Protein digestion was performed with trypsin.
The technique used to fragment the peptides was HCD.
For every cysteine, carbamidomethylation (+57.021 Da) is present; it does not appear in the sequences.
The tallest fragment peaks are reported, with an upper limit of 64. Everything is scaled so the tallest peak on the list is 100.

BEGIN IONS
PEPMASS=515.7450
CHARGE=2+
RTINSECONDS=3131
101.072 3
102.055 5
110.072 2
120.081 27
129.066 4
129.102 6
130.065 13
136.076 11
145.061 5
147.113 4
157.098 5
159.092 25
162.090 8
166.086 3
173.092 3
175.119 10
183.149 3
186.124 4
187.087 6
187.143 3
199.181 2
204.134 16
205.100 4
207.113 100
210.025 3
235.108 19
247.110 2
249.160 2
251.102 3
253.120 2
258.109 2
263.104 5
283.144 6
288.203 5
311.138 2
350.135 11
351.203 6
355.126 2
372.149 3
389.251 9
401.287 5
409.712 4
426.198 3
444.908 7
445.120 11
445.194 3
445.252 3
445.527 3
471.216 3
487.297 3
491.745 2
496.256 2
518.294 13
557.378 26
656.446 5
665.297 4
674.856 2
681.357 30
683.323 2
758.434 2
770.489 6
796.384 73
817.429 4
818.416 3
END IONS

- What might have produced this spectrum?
  SFDYETLR
Confidence: near certain

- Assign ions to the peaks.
  imm. E = 102.06 | imm. F = 120.08 | imm. Y = 136.08 | y1 = 175.12 | a2 = 207.11 | b2 = 235.11 | FD internal = 263.10 | y2 = 288.20 | b3 = 350.14 | y3 = 389.25 | y4 = 518.29 | y5 = 681.36 | y6 = 796.38

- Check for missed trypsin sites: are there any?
  No site was missed.